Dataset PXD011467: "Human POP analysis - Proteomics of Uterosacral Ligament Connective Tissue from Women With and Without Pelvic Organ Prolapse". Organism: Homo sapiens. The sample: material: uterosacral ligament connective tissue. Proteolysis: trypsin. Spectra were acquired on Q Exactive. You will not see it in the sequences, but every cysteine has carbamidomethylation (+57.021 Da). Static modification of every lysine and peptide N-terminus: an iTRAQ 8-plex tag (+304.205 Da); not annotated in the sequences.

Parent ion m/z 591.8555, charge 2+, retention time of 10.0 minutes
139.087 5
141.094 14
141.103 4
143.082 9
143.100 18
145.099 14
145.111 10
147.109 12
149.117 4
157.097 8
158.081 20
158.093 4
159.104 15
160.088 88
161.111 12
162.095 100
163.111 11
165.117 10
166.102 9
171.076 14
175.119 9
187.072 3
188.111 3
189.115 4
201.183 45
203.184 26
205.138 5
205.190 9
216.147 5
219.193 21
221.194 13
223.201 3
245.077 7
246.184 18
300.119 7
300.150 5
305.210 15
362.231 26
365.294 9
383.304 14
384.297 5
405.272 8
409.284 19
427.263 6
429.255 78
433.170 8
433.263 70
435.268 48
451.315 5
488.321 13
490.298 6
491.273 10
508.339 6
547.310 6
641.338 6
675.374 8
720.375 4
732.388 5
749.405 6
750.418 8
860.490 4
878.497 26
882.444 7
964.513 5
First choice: GAGGQGK, good, 90%
Mods: only the fixed ones
Chemical formula: C36[13C]14H87N15[15N]2O15
Mass error: -1.1 ppm
Matched intensity: 16%
Precursor neutral mass: 1181.696 Da
Order not fixed by the main ion series: none
Ions assigned:
305.210 → intact tag
362.231 → b1
405.272 → a2
433.263 → b2
451.315 → y1
490.298 → b3
508.339 → y2
547.310 → b4
675.374 → b5
732.388 → b6